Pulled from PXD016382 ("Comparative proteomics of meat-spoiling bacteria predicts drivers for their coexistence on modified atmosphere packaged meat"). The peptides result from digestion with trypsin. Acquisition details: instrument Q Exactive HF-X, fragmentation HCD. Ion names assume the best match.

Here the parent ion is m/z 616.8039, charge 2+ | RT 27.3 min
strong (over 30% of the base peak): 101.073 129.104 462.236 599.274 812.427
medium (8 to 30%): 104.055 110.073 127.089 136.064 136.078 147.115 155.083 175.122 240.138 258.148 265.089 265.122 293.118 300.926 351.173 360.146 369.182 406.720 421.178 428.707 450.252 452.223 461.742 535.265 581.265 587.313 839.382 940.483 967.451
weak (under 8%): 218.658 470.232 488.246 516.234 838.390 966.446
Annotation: y1+ (175.122), y4+ (450.252), y5+ (587.313), y7+ (812.427), y7++ (406.720), y8+ (940.483), y9++ (535.265), b2+ (293.118), b3+ (421.178), y8-NH3++ (462.236), a2+ (265.122), immonium Q (101.073), immonium H (110.073), immonium Y (136.078)
Best candidate: YEQPQHGFAR - 0.99
Modified residues: none
Molecular formula: C55H77N17O16
Mass error: +16.1 ppm
Share of listed intensity explained: 49%
Cleavages seen: 6 of 9
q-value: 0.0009
Observed mass: 1231.593 Da
Order not fixed by the main ion series: P4-Q5, G7-A9